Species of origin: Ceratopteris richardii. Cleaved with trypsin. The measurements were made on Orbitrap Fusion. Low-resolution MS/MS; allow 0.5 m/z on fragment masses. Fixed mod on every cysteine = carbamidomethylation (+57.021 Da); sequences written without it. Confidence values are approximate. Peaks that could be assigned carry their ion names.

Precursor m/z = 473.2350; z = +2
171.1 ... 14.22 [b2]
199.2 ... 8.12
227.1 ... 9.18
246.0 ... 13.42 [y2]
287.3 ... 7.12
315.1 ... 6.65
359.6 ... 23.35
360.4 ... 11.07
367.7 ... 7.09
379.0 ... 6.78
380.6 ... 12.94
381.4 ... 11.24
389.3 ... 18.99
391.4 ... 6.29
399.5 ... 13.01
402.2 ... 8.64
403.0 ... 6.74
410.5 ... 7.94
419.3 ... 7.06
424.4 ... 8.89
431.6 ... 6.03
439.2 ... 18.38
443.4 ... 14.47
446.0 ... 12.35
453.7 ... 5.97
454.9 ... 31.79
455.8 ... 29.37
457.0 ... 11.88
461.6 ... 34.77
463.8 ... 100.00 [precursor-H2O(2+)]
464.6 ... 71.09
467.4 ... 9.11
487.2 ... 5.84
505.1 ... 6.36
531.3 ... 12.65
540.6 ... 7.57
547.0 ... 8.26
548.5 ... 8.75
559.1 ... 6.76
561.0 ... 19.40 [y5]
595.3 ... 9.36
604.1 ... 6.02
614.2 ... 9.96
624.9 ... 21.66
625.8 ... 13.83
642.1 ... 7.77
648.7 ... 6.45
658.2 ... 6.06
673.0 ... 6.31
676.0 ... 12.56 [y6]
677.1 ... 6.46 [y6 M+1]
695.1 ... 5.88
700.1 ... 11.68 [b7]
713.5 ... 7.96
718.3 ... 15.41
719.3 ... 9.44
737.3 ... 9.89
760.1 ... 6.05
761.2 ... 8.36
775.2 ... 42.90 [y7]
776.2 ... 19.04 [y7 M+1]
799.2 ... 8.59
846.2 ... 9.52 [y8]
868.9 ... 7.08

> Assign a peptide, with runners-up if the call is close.
VAVDADEAR
How sure: 99%

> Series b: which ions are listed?
b2 and b7.

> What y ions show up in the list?
y2, y5, y6, y7 and y8.